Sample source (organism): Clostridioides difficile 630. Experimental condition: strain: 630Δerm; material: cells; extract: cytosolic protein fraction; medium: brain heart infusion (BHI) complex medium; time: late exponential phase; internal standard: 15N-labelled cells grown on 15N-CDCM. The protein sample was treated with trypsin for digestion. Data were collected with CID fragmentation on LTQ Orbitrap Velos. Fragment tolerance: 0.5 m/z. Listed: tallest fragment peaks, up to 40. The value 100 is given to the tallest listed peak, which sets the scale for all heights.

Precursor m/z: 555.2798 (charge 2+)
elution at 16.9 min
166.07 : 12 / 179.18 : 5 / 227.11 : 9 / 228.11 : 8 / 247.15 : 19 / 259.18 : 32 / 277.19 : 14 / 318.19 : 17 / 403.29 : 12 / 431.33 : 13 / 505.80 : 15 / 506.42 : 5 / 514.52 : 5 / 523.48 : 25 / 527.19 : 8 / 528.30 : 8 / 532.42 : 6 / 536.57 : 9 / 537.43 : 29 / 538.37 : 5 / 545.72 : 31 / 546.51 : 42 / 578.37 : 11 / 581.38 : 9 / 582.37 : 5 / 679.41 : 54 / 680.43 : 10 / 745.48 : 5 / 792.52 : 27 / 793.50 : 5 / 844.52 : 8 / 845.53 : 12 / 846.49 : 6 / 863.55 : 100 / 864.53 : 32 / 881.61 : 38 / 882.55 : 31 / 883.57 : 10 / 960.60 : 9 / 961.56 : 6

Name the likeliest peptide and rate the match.
VM(ox)AITSNTEK (0.99)

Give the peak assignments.
863.55	y8
679.41	y6
546.51	parent-H2O^2+
259.18	y2-NH3
864.53	y8 isotope
792.52	y7
247.15	b2
318.19	b3
505.80	y9^2+
431.33	b4
845.53	y8-H2O
403.29	a4
578.37	y5
680.43	y6 isotope
532.42	b5
793.50	y7 isotope

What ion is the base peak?
Peak m/z 863.55 -> y8: the last 8 residues (AITSNTEK), charge 1+.

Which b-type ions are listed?
b2, b3, b4 and b5.